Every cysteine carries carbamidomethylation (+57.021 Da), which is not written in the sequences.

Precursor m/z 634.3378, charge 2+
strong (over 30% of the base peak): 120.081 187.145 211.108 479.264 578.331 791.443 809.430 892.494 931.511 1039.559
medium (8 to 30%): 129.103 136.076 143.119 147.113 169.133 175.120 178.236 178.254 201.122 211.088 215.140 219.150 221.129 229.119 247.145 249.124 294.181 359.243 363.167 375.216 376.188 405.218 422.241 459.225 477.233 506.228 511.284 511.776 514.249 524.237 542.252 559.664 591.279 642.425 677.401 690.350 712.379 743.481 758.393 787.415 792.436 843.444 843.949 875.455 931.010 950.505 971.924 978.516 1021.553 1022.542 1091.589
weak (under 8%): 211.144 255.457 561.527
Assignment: [+42.0106]-SVFTNVVGGAFK - high
Error: +0.2 ppm | Intensity explained: 61% | Bond coverage: 9 of 11 | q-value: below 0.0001 | Precursor neutral mass: 1266.661 Da
Matched peaks: 120.081 -> imm F | 129.103 -> y1-H2O | 147.113 -> y1 | 201.122 -> a2 | 211.108 -> b2-H2O | 219.150 -> int(VF-CO) | 221.129 -> int(FT-CO) | 229.119 -> b2 | 247.145 -> int(VF) | 249.124 -> int(FT) | 294.181 -> y2 | 363.167 -> int(FTN) | 376.188 -> b3 | 405.218 -> y4-NH3 | 422.241 -> y4 | 459.225 -> b4-H2O | 477.233 -> b4 | 479.264 -> y5 | 511.284 -> y10-H2O++ | 511.776 -> y10-NH3++ | 578.331 -> y6 | 591.279 -> b5 | 677.401 -> y7 | 690.350 -> b6 | 791.443 -> y8 | 875.455 -> y9-NH3 | 892.494 -> y9 | 1021.553 -> y10-H2O | 1022.542 -> y10-NH3 | 1039.559 -> y10

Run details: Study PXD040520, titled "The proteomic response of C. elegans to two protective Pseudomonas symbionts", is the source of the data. The sample under study is from Caenorhabditis elegans. The study asks how two protective Pseudomonas isolates from the natural C. elegans microbiota change the host proteome. Wild-type worms were raised on peptone-free medium plates with lawns of P. lurida MYb11, P. fluorescens MYb115 or the control E. coli OP50, and were harvested as young adults, with four biological replicates per diet. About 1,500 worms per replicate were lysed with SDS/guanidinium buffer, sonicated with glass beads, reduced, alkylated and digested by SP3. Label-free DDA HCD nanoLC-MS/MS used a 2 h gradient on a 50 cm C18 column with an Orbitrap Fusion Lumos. Sample conditions: material: whole body; genotype: wild type; treatment: Escherichia coli OP50 (control); time: 12 h post L4 (young adult); medium: peptone-free medium plates. The digest was prepared with trypsin. These are HCD spectra acquired on Orbitrap Fusion Lumos.